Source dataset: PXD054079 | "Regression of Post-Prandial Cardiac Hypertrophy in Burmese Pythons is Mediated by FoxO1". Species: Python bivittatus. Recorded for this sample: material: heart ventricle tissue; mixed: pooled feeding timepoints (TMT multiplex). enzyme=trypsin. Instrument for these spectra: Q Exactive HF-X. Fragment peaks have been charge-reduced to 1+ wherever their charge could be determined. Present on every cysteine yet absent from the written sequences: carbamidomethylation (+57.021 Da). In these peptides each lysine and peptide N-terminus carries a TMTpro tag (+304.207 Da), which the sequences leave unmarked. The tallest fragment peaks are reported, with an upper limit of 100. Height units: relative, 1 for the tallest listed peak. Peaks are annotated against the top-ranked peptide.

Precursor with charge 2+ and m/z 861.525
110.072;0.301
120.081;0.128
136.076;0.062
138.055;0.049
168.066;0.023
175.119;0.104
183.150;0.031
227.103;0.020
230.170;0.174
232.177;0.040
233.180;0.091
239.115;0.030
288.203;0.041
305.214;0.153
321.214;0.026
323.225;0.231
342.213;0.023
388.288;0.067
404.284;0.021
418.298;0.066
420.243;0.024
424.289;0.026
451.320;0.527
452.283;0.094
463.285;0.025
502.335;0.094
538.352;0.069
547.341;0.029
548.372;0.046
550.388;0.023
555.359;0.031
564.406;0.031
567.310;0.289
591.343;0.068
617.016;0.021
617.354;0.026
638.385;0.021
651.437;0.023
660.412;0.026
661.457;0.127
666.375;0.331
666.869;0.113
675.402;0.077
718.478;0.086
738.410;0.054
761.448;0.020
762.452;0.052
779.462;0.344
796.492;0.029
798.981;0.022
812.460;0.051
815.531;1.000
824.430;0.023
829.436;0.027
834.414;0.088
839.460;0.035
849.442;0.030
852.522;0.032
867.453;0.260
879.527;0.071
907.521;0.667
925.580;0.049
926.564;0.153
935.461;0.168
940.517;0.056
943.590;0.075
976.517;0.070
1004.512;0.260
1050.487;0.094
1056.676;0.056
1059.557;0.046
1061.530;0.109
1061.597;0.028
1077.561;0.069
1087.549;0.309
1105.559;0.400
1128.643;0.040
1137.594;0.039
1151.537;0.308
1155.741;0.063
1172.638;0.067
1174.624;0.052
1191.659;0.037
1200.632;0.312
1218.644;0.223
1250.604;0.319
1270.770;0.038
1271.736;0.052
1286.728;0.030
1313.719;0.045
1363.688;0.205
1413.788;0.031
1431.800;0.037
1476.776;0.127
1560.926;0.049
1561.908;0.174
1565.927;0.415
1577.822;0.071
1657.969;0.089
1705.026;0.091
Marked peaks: immonium F = 120.081, cleaved tag = 305.214, a1 = 424.289, y1 = 451.320, b1 = 452.283, y2 = 564.406, b2 = 567.310, a3 = 638.385, y3 = 661.457, b3 = 666.375, y4 = 718.478, b4-H2O = 761.448, b4 = 779.462, y5 = 815.531, prec-H2O(2+) = 852.522, a5 = 879.527, b5 = 907.521, y6-NH3 = 926.564, y6 = 943.590, y7 = 1056.676, b7 = 1061.597, y8 = 1155.741, y9 = 1270.770, b9 = 1271.736
Rank 1: FN[Deamidated]VIQPGPIK
Assignment confidence: 99%
Lower-ranked matches: none
PTMs: deamidation on N2
Chemical formula: C69[13C]14H134N14[15N]4O20
Intensity explained: 38%
Bond coverage: 9 of 9
Source protein: 2,4-dienoyl-CoA reductase [(3E)-enoyl-CoA-producing], mitochondrial (DECR1, A0A9F2RAS1)
Position in protein: 236-245
Organism: Python bivittatus
Order not fixed by the main ion series: none